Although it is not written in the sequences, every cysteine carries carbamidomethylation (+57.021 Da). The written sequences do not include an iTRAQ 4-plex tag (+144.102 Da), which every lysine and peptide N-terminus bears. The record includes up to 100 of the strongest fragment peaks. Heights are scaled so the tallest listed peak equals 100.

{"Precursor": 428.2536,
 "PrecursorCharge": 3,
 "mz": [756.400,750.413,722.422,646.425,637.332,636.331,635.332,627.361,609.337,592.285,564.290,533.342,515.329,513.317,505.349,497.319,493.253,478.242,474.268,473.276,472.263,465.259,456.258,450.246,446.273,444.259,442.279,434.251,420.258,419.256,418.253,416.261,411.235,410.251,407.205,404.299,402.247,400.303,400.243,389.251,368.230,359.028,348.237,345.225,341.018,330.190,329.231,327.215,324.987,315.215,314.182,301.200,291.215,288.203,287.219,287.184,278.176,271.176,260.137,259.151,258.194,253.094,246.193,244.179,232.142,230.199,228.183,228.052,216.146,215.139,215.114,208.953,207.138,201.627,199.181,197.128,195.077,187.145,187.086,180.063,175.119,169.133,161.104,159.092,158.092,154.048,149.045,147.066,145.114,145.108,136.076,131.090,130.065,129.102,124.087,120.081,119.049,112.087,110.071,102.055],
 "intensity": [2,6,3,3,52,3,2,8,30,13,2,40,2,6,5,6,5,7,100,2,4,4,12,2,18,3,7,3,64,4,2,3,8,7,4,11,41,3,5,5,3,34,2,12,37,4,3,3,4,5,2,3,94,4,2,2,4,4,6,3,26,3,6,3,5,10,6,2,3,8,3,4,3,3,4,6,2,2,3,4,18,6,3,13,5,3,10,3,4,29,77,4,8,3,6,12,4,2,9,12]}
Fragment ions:
291.215: y1 +K
420.258: y2 +E
533.342: y3 +L
646.425: y4 +L
258.194: b1 +I
345.225: b2 +S
474.268: b3 +E
637.332: b4 +Y
750.413: b5 +L
402.247: y2-18
201.627: y2-18^2
515.329: y3-18
327.215: b2-18
456.258: b3-18
230.199: a1
446.273: a3
609.337: a4
722.422: a5
102.055: imm(E)
136.076: imm(Y)
145.108: cleaved tag
Proposed peptide: ISEYLLEK [99%]
Molecular formula: C54[13C]6H99N11[15N]2O17
Calculated mass: 1281.7424 Da
Matched intensity: 59%
Cleavages seen: 7 of 7
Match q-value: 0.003

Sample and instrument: Sample organism: Mus musculus. Sample details: material: sperm; itraq mix: Cmtm4 knockout and wild type. Cleavage enzyme: trypsin. Instrument used: Q Exactive.